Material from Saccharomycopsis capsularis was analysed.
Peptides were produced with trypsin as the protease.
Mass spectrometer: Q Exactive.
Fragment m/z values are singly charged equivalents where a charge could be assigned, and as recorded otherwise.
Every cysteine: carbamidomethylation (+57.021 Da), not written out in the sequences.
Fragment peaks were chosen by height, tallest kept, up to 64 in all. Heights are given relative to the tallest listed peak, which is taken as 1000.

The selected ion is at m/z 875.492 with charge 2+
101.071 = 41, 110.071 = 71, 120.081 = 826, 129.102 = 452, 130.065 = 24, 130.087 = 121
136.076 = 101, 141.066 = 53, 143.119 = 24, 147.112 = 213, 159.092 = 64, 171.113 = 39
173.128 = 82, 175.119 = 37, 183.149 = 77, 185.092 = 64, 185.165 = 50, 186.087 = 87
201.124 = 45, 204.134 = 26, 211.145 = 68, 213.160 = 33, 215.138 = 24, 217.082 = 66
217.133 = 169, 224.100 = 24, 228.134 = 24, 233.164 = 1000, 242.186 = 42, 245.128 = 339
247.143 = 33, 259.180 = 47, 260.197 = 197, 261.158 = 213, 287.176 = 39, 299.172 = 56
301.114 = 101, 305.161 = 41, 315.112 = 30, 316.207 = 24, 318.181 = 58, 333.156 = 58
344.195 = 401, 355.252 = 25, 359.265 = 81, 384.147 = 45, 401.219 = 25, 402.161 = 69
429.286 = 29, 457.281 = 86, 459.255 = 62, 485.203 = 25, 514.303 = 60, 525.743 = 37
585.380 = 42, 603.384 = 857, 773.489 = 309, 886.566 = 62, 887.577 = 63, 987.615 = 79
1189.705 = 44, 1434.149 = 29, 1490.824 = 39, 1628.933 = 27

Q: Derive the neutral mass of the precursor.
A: 1748.969 Da, where the mass equals 2 times (m/z − 1.00728).

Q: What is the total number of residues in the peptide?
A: 17 residues long.

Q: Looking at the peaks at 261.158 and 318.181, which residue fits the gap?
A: Gap of 57.023 observed, consistent with residue mass 57.021 for glycine (G).

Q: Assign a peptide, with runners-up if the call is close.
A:
1) FIGGADTTTIGIPFVLK 99%

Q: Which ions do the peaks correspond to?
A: y1+ (147.112) | y2+ (260.197) | y3+ (359.265) | y5+ (603.384) | y7+ (773.489) | y8+ (886.566) | y9+ (987.615) | y11+ (1189.705) | b2+ (261.158) | b3+ (318.181) | y1-H2O+ (129.102) | y1-NH3+ (130.087) | y2-H2O+ (242.186) | a2+ (233.164) | int(IG-CO) (143.119) | int(IG) (171.113) | int(IP-CO) (183.149) | int(VL-CO) (185.165) | int(GGA) (186.087) | int(IP) (211.145) | int(VL) (213.160) | int(TI) (215.138) | int(DT) (217.082) | int(PF-CO) (217.133) | int(IGG) (228.134) | int(PF) (245.128) | int(FV) (247.143) | int(IGGA) (299.172) | int(GGAD) (301.114) | int(PFV) (344.195) | int(IPFV) (457.281) | Imm-F (120.081) | y8+ 13C (887.577)

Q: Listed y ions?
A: y1, y2, y3, y5, y7, y8, y9 and y11.

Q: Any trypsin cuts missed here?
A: The peptide contains none.

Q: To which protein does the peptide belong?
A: DNA-directed RNA polymerase (DASC09_022120, A0AAV5QJB3, Saccharomycopsis crataegensis), residues 1133 to 1149.

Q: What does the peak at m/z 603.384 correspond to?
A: The m/z 603.384 peak is y5+, meaning the last 5 residues (PFVLK), charge 1+.